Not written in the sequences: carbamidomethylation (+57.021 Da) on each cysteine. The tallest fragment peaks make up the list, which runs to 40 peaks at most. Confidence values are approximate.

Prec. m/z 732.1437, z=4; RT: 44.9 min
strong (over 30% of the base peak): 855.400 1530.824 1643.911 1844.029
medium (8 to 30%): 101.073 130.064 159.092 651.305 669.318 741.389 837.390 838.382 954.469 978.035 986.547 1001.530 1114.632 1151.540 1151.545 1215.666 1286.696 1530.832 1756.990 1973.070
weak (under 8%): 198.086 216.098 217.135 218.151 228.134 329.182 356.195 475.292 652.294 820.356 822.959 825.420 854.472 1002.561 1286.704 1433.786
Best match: QINPDTWVQSLLPFATIFLHEKEAK [0.99]
Calculated mass: 2924.5436 Da
Bond coverage: 17 of 24
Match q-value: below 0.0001
Observed mass: 2924.546 Da
Assigned peaks: a1+ (101.073), imm. W (159.092), internal-QS-H2O (198.086), internal-QS (216.098), y2+ (218.151), internal-IN (228.134), y3-H2O+ (329.182), b3+ (356.195), y4+ (475.292), b6-H2O+ (651.305), b6-NH3+ (652.294), b6+ (669.318), y6+ (741.389), b7-H2O+ (837.390), b7-NH3+ (838.382), y7+ (854.472), b7+ (855.400), b8+ (954.469), y17-NH3++ (978.035), y17++ (986.547), y8+ (1001.530), y9+ (1114.632), b10-H2O+ (1151.545), y10+ (1215.666), y11+ (1286.704), y12+ (1433.786), y13+ (1530.832), y14+ (1643.911), y15+ (1756.990), y16+ (1844.029)

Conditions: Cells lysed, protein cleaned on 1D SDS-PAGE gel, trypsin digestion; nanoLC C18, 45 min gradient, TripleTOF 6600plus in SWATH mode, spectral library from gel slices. Sample details: organism: Schwanniomyces etchellsii; strain: CECT 11406; material: yeast cells. The protein sample was treated with trypsin for digestion. The data come from TripleTOF 6600+.